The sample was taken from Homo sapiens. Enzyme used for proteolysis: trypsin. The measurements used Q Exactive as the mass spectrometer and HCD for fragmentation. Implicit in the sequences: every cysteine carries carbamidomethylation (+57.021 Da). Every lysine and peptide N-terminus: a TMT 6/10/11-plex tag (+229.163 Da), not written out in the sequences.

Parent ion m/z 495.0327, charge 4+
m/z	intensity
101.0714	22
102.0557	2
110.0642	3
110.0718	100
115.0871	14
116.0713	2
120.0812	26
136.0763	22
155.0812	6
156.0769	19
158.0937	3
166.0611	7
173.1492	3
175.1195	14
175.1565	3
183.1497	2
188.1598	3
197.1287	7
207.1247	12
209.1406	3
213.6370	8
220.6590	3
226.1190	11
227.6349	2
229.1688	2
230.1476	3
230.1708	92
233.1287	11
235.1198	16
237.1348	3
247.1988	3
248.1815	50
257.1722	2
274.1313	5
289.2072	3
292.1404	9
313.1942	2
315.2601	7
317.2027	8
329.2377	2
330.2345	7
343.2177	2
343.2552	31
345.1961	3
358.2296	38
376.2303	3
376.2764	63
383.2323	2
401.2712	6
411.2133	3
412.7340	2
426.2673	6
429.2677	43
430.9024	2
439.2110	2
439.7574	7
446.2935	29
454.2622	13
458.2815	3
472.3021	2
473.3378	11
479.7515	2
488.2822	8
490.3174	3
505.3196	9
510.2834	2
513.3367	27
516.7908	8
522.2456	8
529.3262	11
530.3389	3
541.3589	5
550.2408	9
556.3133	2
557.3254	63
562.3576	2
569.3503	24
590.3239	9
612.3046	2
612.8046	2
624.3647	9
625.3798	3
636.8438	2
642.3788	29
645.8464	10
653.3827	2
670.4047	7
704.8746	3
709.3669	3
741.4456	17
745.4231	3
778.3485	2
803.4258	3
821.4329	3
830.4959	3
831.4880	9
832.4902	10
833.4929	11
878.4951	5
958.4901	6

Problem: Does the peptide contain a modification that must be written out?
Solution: The answer is no.

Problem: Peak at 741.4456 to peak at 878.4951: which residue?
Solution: The residue matching the gap of 137.0495 is histidine (H), residue mass 137.0589.

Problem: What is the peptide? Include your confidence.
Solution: QAQIQFGPHVEHK
Confidence in the match: 0.99
Other possibilities: none close

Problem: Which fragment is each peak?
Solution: 101.0714 [immonium Q], 102.0557 [immonium E], 110.0718 [immonium H], 120.0812 [immonium F], 155.0812 [internal GP], 207.1247 [internal PH-CO], 209.1406 [internal HV-CO], 230.1708 [intact tag], 235.1198 [internal PH], 237.1348 [internal HV], 257.1722 [y2(2+)], 292.1404 [internal GPH], 330.2345 [a1], 358.2296 [b1], 376.2764 [y1], 401.2712 [a2], 429.2677 [b2], 439.2110 [internal FGPH], 439.7574 [y5(2+)], 488.2822 [y6(2+)], 513.3367 [y2], 516.7908 [y7(2+)], 529.3262 [a3], 557.3254 [b3], 590.3239 [y8(2+)], 624.3647 [y3-H2O], 642.3788 [y3], 645.8464 [y9-NH3(2+)], 653.3827 [b4-NH3], 670.4047 [b4], 741.4456 [y4], 878.4951 [y5]

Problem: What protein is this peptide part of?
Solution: Talin-2 (TLN2, Q9Y4G6), residues 244 to 256.

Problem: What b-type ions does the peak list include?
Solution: b1, b2, b3 and b4.

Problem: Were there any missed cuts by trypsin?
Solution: There are none.

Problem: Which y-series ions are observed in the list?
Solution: y1, y2, y3, y4, y5, y6, y7 and y8.